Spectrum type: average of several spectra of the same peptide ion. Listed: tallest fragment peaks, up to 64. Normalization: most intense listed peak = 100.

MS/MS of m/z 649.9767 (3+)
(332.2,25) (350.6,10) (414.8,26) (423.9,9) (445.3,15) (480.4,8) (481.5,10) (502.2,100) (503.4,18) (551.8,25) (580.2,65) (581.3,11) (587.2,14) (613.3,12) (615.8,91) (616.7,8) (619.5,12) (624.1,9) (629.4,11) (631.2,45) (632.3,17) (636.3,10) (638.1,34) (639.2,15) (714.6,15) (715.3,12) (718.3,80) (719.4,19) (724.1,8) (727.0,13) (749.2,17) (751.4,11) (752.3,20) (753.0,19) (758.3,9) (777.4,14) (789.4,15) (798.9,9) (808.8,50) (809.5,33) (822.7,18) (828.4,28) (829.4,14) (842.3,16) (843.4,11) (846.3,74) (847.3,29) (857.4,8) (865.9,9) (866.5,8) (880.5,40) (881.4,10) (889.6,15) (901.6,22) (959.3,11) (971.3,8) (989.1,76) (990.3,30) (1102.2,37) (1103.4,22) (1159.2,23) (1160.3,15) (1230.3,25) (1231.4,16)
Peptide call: VADFFM[+15.9949]DFLGASEGLNAK
Est. probability: 99%
Modifications: oxidation on M6 | Molecular formula: C88H130N20O28S | Theoretical neutral mass: 1946.9084 Da | Protein match: Nucleoid-associated protein YejK (yejK, P33920) | Position in protein: 178-195
Peak assignments: 502.2 is y5; 615.8 is b11++; 718.3 is y7; 989.1 is b8; 846.3 is y9; 580.2 is b5 or b10++; 808.8 is b15++; 631.2 is y6; 1102.2 is b9; 847.3 is y9 M+1; 551.8 is b9++; 1230.3 is b11; 332.2 is y3; 1159.2 is b10; 901.6 is b17++; 752.3 is b14++; 719.4 is y7 M+1; 503.4 is y5 M+1; 632.3 is y6 M+1; 1231.4 is b11 M+1; 842.3 is b7; 789.4 is y8; 1160.3 is b10 M+1; 889.6 is y16++; 445.3 is y4; 727.0 is b6; 613.3 is y6-H2O; 959.3 is y10; 843.4 is b7 M+1; 423.9 is y9++; 758.3 is y14++; 865.9 is b16++; 480.4 is y10++; 971.3 is b8-H2O

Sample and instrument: The analysed material came from Escherichia coli. Fragment ions were generated by CID. Low-resolution MS/MS; allow 0.5 m/z on fragment masses.